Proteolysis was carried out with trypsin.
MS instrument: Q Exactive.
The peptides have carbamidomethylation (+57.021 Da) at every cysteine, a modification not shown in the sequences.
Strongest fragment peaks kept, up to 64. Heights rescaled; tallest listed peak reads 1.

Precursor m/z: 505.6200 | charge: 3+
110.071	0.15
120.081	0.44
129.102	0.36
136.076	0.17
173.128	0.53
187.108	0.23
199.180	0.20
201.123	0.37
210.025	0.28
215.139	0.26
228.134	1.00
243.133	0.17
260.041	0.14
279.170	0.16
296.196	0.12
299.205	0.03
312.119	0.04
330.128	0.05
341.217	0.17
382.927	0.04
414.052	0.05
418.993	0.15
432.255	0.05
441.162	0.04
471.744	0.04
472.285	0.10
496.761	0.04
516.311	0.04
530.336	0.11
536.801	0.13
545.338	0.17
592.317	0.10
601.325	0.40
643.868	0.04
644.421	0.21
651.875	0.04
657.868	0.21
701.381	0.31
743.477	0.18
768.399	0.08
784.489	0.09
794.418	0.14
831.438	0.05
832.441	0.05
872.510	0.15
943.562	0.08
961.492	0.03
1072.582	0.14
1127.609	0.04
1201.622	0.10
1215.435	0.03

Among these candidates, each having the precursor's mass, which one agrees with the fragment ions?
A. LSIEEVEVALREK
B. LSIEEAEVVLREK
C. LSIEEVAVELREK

Option: B; peptide: LSIEEAEVVLREK.

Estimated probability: 0.99
Fragment annotation: 129.102 y1-H2O, 173.128 a2, 201.123 b2, 215.139 int. IE-CO, 243.133 int. IE, 296.196 b3-H2O, 312.119 int. EEA-H2O, 330.128 int. EEA, 432.255 y3, 472.285 y8++, 536.801 y9++, 545.338 y4, 592.317 y10-H2O++, 601.325 y10++, 644.421 y5, 657.868 y11++, 701.381 y12++, 743.477 y6, 872.510 y7, 943.562 y8, 1072.582 y9, 1201.622 y10